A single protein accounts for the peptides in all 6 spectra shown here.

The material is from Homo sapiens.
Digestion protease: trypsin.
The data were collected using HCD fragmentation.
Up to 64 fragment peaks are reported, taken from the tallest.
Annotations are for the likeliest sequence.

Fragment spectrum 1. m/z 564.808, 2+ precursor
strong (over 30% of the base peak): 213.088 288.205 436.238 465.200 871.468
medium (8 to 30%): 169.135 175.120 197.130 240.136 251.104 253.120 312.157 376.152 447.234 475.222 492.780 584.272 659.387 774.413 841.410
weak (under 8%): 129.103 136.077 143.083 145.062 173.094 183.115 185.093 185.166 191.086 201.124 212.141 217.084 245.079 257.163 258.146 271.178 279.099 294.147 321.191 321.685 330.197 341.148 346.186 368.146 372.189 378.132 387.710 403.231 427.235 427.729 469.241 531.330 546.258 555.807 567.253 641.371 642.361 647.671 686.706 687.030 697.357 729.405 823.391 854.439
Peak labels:
145.06,b2+
175.12,y1+
183.12,int(SL-H2O)
185.09,int(PD-CO)
201.12,int(SL)
213.09,int(PD)
240.14,b3-H2O+
257.16,int(QK)
258.15,b3+
271.18,y2-NH3+
288.21,y2+
321.19,y5-H2O++
321.69,y5-NH3++
330.20,y5++
341.15,int(PDQ)
372.19,int(DQK)
387.71,y6++
403.23,y3+
427.24,y7-H2O++
427.73,y7-NH3++
436.24,y7++
469.24,b9-NH3++
492.78,y8++
531.33,y4+
555.81,p-H2O++
584.27,int(PDQKD)
641.37,y5-H2O+
642.36,y5-NH3+
659.39,y5+
697.36,int(PDQKDL)
774.41,y6+
841.41,b8+
854.44,y7-NH3+
871.47,y7+
Leading candidate: GSLPDQKDLR
Estimated probability: 99%

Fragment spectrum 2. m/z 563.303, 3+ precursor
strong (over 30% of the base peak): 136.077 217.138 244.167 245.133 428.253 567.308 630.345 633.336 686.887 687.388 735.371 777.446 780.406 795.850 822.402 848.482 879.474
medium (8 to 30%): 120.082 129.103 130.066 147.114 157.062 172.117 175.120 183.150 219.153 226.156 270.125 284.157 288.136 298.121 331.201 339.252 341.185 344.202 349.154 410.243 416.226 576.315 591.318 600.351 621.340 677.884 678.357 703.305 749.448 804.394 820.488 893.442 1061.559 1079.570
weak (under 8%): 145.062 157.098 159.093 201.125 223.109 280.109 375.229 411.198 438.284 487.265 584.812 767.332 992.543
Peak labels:
129.10,y1-H2O+
136.08,immonium Y
145.06,int(SG)
147.11,y1+
157.10,y3-H2O++
159.09,immonium W
226.16,y2-H2O+
244.17,y2+
284.16,b4-H2O++
288.14,a2+
298.12,b2-H2O+
331.20,y3+
410.24,y4-H2O+
428.25,y4+
438.28,int(RPLA)
567.31,b4-H2O+
591.32,y5+
621.34,y12-H2O++
630.35,y12++
677.88,y13-H2O++
678.36,y6+
686.89,y13++
687.39,y13++ iso1
735.37,y7+
777.45,b6-H2O+
804.39,y8-H2O+
822.40,y8+
848.48,b7-H2O+
893.44,y9+
992.54,b9-H2O+
1079.57,b10-H2O+
Leading candidate: EWIRPLASGSYPSPK
Estimated probability: 99%

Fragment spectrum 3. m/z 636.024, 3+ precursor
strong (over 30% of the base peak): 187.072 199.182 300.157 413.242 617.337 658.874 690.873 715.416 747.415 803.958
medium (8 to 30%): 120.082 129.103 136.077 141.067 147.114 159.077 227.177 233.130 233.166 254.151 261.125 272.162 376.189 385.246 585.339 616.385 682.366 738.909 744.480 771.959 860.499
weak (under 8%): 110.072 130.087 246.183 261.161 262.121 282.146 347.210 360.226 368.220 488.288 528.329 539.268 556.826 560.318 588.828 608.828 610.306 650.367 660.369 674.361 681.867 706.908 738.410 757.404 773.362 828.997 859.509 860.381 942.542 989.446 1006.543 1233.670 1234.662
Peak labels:
120.08,immonium F
129.10,y1-H2O+
130.09,y1-NH3+
147.11,y1+
159.08,a2+
187.07,b2+
199.18,int(LI-CO)
227.18,int(LI)
233.17,int(IF-CO)
246.18,y2+
261.16,int(IF)
262.12,int(FGG)
272.16,a3+
282.15,b3-H2O+
300.16,b3+
360.23,y3+
385.25,a4+
413.24,b4+
488.29,y4+
556.83,y10-CH4SO++
560.32,y9++
585.34,y11-CH4SO++
588.83,y10++
608.83,y11-NH3++
616.39,y5+
617.34,y11++
658.87,y12-CH4SO++
681.87,y12-H2O++
682.37,y12-NH3++
690.87,y12++
715.42,y13-CH4SO++
738.41,y13-H2O++
738.91,y13-NH3++
744.48,y6+
747.42,y13++
771.96,y14-CH4SO++
803.96,y14++
859.51,y7+
860.50,y15++
942.54,y8-CH4SO+
1006.54,y8+
1233.67,y11+
Leading candidate: GELIIFGGLM(ox)DKKQNVK
Estimated probability: 99%

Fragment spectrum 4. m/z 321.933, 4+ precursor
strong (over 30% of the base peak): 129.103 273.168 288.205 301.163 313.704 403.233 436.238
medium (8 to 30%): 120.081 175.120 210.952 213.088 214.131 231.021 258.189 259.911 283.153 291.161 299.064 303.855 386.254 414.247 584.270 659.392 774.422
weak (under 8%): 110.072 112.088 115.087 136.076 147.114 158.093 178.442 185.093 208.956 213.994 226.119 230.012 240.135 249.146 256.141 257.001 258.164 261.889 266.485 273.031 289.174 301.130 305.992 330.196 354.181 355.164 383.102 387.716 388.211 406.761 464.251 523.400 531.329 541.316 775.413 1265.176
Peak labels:
112.09,immonium R-NH3
158.09,y1-NH3+
175.12,y1+
185.09,int(PD-CO)
213.09,int(PD)
214.13,b2+
273.17,a3+
283.15,b3-H2O+
288.21,y2+
291.16,y7+++
301.16,b3+
330.20,y5++
386.25,a4+
387.72,y6++
403.23,y3+
414.25,b4+
436.24,y7++
531.33,y4+
584.27,int(PDQKD)
659.39,y5+
774.42,y6+
Leading candidate: RGSLPDQKDLR
Estimated probability: 99%

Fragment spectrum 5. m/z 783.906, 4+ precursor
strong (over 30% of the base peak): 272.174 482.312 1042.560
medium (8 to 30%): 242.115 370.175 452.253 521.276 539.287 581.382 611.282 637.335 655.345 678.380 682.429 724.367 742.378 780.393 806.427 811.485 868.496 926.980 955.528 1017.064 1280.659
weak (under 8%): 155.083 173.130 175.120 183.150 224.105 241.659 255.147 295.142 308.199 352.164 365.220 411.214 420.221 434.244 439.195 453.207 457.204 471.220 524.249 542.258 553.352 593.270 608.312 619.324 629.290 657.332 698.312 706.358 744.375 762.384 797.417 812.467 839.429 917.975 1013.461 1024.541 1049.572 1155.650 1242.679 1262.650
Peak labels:
155.08,b2+
175.12,y1+
224.11,b3-H2O+
241.66,y4++
242.12,b3+
255.15,y2-NH3+
272.17,y2+
295.14,b4-H2O+
308.20,int(PPL)
365.22,int(PPLG)
370.18,int(PGSQ)
452.25,int(PPLGS)
457.20,int(PGSQS)
471.22,b6+
482.31,y4+
524.25,b7-H2O+
539.29,int(PPLGSS)
542.26,b7+
581.38,y5+
637.34,b8-H2O+
655.35,b8+
682.43,y6+
724.37,b9-H2O+
742.38,b9+
797.42,y16-H2O++
806.43,y16++
839.43,b10+
868.50,y8+
917.98,y19-H2O++
926.98,y19++
955.53,y9+
1024.54,y10-H2O+
1042.56,y10+
1049.57,b12+
1155.65,y11+
1242.68,y12+
1262.65,b15-H2O+
1280.66,b15+
Leading candidate: GPSASAALSPPLGSSPGSPGSQSLSSGETVPIPR
Estimated probability: 99%

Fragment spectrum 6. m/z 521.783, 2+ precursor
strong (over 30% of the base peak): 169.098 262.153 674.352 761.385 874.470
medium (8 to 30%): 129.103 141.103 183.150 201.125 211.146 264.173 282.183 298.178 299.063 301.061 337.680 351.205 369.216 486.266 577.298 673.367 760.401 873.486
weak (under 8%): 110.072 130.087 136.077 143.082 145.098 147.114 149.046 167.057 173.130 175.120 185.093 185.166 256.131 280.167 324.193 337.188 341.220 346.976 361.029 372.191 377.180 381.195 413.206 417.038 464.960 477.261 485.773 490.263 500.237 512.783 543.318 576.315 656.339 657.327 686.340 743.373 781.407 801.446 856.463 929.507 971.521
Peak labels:
141.10,a2+
169.10,b2+
173.13,int(LS-CO)
175.12,y1+
183.15,int(PL-CO)
185.09,int(SP)
201.13,int(LS)
211.15,int(PL)
262.15,y2+
264.17,b3-H2O+
280.17,int(PLS-H2O)
282.18,b3+
298.18,int(PLS)
337.68,y6++
341.22,a4+
351.21,b4-H2O+
369.22,b4+
372.19,y7-H2O++
377.18,y3+
381.20,y7++
413.21,int(PSLN(deam))
477.26,y9-H2O++
486.27,y9++
490.26,y4+
500.24,int(PSLN(deam)S)
512.78,p-H2O++
577.30,y5+
656.34,y6-H2O+
657.33,y6-NH3+
674.35,y6+
743.37,y7-H2O+
761.39,y7+
781.41,b8+
856.46,y8-H2O+
874.47,y8+
971.52,y9+
Leading candidate: APLSPSLN(deam)SR
Estimated probability: 99%

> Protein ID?
F-box only protein 42 (FBXO42, Q6P3S6).

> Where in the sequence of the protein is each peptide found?
EWIRPLASGSYPSPK (160-174), APLSPSLNSR (362-371), RGSLPDQKDLR (486-496), GSLPDQKDLR (487-496), GPSASAALSPPLGSSPGSPGSQSLSSGETVPIPR (570-603), GELIIFGGLMDKKQNVK (686-702).

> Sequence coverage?
Coverage by residue: 87 of 717 (12%).